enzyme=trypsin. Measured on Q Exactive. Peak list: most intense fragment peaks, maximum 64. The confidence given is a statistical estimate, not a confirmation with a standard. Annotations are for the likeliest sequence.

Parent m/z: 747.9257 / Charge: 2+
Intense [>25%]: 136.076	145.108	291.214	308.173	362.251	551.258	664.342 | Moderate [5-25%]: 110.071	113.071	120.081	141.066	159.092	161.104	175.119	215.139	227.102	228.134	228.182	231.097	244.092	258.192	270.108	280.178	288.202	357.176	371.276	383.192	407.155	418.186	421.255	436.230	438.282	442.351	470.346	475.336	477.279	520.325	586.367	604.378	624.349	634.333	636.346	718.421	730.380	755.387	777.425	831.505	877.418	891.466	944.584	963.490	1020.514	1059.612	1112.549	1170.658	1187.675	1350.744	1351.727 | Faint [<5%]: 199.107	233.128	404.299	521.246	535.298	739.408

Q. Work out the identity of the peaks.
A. 291.214 -> y1 | 362.251 -> y2 | 475.336 -> y3 | 604.378 -> y4 | 718.421 -> y5 | 831.505 -> y6 | 944.584 -> y7 | 1059.612 -> y8 | 1187.675 -> y9 | 308.173 -> b1 | 436.230 -> b2 | 551.258 -> b3 | 664.342 -> b4 | 777.425 -> b5 | 891.466 -> b6 | 1020.514 -> b7 | 586.367 -> y4-H2O | 1170.658 -> y9-NH3 | 280.178 -> a1 | 636.346 -> a4 | 739.408 -> parent-NH3(2+) | 228.134 -> int. LN | 244.092 -> int. QD | 357.176 -> int. QDI | 136.076 -> Y immonium | 145.108 -> whole tag

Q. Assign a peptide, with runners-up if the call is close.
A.
1. (+144.10)-YQDILNEIAK(+144.10), probability 99%